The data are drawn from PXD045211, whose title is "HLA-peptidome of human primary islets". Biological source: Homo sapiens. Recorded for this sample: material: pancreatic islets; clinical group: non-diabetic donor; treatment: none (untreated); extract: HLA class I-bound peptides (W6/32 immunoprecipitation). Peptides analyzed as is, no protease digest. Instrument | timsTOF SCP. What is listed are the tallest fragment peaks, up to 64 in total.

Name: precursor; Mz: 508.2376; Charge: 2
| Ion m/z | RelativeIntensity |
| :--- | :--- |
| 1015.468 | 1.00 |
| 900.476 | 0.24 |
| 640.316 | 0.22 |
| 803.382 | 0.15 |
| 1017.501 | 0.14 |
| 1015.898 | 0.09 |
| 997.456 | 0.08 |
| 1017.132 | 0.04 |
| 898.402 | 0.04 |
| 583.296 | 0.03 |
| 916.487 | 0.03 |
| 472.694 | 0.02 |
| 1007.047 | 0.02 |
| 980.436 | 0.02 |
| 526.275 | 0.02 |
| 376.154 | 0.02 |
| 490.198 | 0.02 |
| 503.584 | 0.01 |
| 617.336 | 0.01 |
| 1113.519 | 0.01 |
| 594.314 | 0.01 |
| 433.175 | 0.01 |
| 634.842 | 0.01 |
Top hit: DPYGGHRDV
Probability correct: 0.99
Alternative assignments: -
Precursor mass error: +8.6 ppm; Matched intensity: 67%; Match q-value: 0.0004; Source protein: Mediator of RNA polymerase II transcription subunit 13-like (MED13L, Q71F56); Protein positions: 1410-1418; Measured neutral mass: 1014.461 Da; Order not shown by the fragments: D1-P2, H6-D8
Peaks accounted for: 376.154 is b3, 433.175 is b4, 490.198 is b5, 526.275 is y4, 583.296 is y5, 640.316 is y6, 803.382 is y7, 898.402 is b8, 1015.468 is precursor